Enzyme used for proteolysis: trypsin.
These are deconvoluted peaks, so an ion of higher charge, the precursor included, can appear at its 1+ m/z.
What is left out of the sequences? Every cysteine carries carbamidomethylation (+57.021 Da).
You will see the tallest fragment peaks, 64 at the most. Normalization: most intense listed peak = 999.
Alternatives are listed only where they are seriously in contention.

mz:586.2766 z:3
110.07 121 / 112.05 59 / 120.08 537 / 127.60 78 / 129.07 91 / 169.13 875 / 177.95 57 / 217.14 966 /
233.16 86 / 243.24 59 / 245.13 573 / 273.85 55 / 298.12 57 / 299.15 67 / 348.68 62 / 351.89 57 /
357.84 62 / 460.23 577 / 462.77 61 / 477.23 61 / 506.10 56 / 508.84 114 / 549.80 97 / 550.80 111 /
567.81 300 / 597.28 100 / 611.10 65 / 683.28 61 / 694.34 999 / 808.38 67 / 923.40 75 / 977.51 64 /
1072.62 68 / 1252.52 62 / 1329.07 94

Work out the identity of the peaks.
y(4) (460.23), y(5) (597.28), y(5)++ (299.15), y(6) (694.34), y(7) (808.38), y(8) (923.40), y(11) (1252.52), b(2) (245.13), a(2) (217.14), Imm-H (110.07), Imm-F (120.08)

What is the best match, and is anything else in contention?
1. IMLFTNNDNPHGNNR - 99%

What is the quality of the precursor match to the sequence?
The computed m/z is 586.2776; the error is therefore -1.8 ppm.